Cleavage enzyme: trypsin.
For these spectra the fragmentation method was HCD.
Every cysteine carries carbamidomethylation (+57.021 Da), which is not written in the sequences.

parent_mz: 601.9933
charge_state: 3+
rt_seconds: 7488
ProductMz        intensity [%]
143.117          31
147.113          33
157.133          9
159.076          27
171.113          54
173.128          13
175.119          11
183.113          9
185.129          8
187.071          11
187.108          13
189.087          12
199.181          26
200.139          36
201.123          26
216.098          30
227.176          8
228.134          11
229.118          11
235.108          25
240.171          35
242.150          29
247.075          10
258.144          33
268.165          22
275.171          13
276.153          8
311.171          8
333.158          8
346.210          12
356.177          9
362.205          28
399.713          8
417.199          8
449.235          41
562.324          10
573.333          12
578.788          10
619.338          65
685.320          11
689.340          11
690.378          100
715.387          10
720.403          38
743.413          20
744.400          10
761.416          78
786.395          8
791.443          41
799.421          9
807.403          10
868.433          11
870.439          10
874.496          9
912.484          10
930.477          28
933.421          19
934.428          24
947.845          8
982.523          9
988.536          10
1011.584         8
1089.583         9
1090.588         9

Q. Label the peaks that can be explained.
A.
  147.113 y1
  275.171 y2
  362.205 y3
  449.235 y4
  562.324 y5
  619.338 y6
  690.378 y7
  761.416 y8
  874.496 y9
  988.536 y10
  1089.583 y11
  171.113 b2
  242.150 b3
  715.387 b7
  930.477 b9
  258.144 y2-NH3
  743.413 y8-H2O
  744.400 y8-NH3
  143.117 a2
  157.133 int AL-CO
  173.128 int LS-CO
  183.113 int LS-H2O
  185.129 int AL
  200.139 int NL-CO
  201.123 int LS
  216.098 int TN
  228.134 int NL
  1090.588 y11 isotope

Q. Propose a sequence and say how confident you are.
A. VAALSCITNLAAGISSQK 99%

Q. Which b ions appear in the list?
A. b2, b3, b7 and b9.

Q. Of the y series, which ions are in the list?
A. y1, y2, y3, y4, y5, y6, y7, y8, y9, y10 and y11.

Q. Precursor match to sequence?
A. Calculated m/z 601.9926 implies an error of +1.1 ppm.